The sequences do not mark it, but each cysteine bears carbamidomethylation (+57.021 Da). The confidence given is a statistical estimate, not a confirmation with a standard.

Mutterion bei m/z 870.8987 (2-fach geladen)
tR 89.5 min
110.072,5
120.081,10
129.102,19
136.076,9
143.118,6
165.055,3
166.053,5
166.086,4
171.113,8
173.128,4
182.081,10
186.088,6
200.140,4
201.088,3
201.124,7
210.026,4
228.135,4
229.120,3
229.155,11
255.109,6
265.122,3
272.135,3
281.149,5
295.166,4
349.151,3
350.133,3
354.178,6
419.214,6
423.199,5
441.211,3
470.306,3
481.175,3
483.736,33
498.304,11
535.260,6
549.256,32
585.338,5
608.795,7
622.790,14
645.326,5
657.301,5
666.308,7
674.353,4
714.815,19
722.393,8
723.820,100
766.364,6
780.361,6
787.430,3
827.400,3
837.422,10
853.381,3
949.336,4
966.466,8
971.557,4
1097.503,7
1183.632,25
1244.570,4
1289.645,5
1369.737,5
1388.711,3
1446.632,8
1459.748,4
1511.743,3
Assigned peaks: 182.081 y1, 295.166 y2, 272.135 b2, 498.304 b4, 585.338 b5, 722.393 b6, 837.422 b7, 419.214 b7²⁺, 966.466 b8, 483.736 b8²⁺, 1097.503 b9, 549.256 b9²⁺, 1244.570 b10, 622.790 b10²⁺, 666.308 b11²⁺, 1446.632 b12, 723.820 b12²⁺, 780.361 b13²⁺, 255.109 b2-NH3, 657.301 b11-H2O²⁺, 714.815 b12-H2O²⁺, 470.306 a4, 173.128 int IS-CO, 201.124 int IS, 229.120 int DL, 350.133 int FSD, 481.175 int MFSD, 110.072 immonium H, 120.081 immonium F, 136.076 immonium Y
What it could be:
  RDLISHDEMFSDIY - 0.99
Precursor mass error: +0.2 ppm | Matched intensity: 65% | Backbone bonds with an ion: 11 of 13 | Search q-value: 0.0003 | Protein match: Translationally-controlled tumor protein (TPT1, P13693) | Residues: 5-18 | Protein's organism: Homo sapiens | Neutral mass: 1739.783 Da | Stretches of unproven order: R1-D2

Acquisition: The biological source of the sample is Homo sapiens. Experimental condition: material: prefrontal cortex, sarkosyl-insoluble filament extract; clinical group: FTLD-TDP type C; extract: sarkosyl-insoluble, chymotrypsin digest; fraction: 3. Digestion: chymotrypsin. Instrument: Q Exactive Plus; fragmentation: HCD.